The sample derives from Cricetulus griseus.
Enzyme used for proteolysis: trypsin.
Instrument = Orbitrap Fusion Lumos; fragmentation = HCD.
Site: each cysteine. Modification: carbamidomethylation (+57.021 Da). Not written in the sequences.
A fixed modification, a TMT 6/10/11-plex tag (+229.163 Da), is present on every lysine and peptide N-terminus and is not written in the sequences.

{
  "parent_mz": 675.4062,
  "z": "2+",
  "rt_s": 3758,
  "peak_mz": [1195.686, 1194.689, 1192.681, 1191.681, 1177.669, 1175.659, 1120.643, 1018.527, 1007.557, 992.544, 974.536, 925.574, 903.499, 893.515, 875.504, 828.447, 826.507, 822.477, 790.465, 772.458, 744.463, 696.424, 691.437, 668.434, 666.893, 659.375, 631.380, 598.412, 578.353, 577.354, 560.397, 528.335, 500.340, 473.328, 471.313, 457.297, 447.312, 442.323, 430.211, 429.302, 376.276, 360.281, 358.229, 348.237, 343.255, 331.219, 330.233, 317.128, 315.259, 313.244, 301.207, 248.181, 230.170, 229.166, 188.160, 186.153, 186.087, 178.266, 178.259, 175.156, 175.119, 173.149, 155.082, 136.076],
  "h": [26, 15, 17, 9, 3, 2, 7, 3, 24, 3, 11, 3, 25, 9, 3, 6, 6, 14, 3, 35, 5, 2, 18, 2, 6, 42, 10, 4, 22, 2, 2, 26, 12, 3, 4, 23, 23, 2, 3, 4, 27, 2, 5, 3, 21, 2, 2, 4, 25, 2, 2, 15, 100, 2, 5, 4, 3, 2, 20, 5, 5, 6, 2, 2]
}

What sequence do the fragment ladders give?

Since the precursor at m/z 675.4062 has charge 2+, its neutral mass is 1348.798 Da.

y series, C-terminal end first, starting from the mass of water plus a proton (19.018):
y1 376.276: +357.258 = K(+229.16)
y2 447.312: +71.036 = A
y3 578.353: +131.041 = M
y4 691.437: +113.084 = L/I
y5 822.477: +131.040 = M
y6 893.515: +71.038 = A
y7 1007.557: +114.042 = N
MH+ minus the last y ion: 342.25 = L/I with the terminal +229.16

b ions, from the N-terminus, starting at a proton (1.007):
b1 343.255: +342.248 = L/I with the terminal +229.16
b2 457.297: +114.042 = N
b3 528.335: +71.038 = A
b4 659.375: +131.040 = M
b5 772.458: +113.083 = L/I
b6 903.499: +131.041 = M
b7 974.536: +71.037 = A
How far from the last b ion to MH+ minus water? 357.26 = K(+229.16)

Peptide matched to the spectrum: INAMLMAK, computed mass 1348.798 Da. Telling L from I takes more than these masses.

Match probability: 99%
Interpreted peaks: 230.170 (intact tag), 659.375 (b4), 772.458 (b5), 376.276 (y1), 528.335 (b3), 903.499 (b6), 315.259 (a1), 1007.557 (y7), 457.297 (b2), 447.312 (y2), 578.353 (y3), 343.255 (b1), 691.437 (y4), 822.477 (y5), 500.340 (a3), 974.536 (b7), 631.380 (a4), 893.515 (y6), 666.893 (prec-NH3 2+), 744.463 (a5), 317.128 (internal NAM), 429.302 (a2), 430.211 (internal NAML), 186.087 (internal NA), 875.504 (a6)